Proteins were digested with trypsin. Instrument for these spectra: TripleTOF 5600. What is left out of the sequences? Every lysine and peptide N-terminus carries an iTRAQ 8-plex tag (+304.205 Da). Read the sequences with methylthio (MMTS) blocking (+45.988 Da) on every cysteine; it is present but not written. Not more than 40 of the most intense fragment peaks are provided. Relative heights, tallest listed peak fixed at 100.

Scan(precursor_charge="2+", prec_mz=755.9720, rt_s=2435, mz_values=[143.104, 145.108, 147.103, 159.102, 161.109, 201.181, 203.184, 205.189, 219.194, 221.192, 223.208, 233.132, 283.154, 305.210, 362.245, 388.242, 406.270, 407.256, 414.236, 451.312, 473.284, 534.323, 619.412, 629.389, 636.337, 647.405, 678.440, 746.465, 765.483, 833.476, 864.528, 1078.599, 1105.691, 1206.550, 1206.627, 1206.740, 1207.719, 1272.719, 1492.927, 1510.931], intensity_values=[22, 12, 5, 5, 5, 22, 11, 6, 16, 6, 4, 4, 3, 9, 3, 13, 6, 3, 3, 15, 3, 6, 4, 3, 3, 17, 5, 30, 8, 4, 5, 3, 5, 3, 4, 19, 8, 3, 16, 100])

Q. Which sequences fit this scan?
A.
1. TQLVSNLK: 98%

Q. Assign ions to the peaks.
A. 746.465 [b4] | 647.405 [b3] | 451.312 [y1] | 765.483 [y4] | 534.323 [b2] | 678.440 [y3] | 1105.691 [y7] | 619.412 [a3] | 414.236 [internal LVSN] | 629.389 [b3-18]